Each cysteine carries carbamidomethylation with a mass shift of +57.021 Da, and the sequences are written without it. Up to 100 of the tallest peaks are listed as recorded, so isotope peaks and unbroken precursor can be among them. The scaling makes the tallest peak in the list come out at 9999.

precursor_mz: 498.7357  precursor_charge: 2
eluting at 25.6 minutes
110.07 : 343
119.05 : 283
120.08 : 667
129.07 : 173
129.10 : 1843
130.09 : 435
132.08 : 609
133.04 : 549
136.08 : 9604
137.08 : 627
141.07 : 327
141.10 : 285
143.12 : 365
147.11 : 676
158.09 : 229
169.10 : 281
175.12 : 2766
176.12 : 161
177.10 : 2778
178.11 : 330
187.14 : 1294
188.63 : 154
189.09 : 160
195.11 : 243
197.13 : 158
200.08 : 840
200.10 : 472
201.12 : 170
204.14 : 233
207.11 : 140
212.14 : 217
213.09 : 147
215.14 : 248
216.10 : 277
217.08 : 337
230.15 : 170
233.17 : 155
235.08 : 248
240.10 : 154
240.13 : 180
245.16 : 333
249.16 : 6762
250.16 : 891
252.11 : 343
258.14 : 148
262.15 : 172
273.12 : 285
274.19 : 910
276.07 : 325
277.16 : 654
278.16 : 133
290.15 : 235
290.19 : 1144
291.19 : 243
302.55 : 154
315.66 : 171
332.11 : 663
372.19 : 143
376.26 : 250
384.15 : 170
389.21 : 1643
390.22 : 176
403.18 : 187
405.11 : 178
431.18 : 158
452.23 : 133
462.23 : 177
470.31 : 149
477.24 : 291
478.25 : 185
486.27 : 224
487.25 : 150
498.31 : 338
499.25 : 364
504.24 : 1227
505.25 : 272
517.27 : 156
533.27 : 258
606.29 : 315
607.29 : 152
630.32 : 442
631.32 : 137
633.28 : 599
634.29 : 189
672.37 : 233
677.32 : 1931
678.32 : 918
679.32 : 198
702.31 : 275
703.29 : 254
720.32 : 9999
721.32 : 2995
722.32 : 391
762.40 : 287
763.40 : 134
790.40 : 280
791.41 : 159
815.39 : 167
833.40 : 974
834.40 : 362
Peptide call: YISEDVDR (0.99)
Formula: C42H65N11O17
Intensity explained: 61%
Bond coverage: 7 of 7
Protein match: Reticulocalbin-3 (GEV33_013324, A0A8J6L2S1)
Residues: 178-185
Taxon: Tenebrio molitor
Precursor neutral mass: 995.457 Da
Order not fixed by the main ion series: none
Annotation: 175.12 is y1, 290.15 is y2, 389.21 is y3, 504.24 is y4, 633.28 is y5, 720.32 is y6, 833.40 is y7, 277.16 is b2, 158.09 is y1-NH3, 273.12 is y2-NH3, 372.19 is y3-NH3, 702.31 is y6-H2O, 703.29 is y6-NH3, 815.39 is y7-H2O, 249.16 is a2, 189.09 is int(SE-CO), 201.12 is int(IS), 217.08 is int(SE), 332.11 is int(SED), 431.18 is int(SEDV), 136.08 is imm Y, 137.08 is imm Y iso1, 176.12 is y1 iso1, 250.16 is a2 iso1, 278.16 is b2 iso1, 390.22 is y3 iso1, 505.25 is y4 iso1, 721.32 is y6 iso1, 722.32 is y6 iso2, 834.40 is y7 iso1

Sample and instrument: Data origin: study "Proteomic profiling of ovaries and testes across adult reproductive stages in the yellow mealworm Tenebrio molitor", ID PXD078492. Taxon: Tenebrio molitor. The study profiles the proteomes of adult yellow mealworm gonads to follow reproductive ageing. Ovaries and testes were taken from one eclosion cohort at 1, 20 and 50 days after eclosion: newly emerged adults, peak oviposition and post-peak. The sample was digested using trypsin. The instrument was Q Exactive HF, and the fragmentation method was HCD.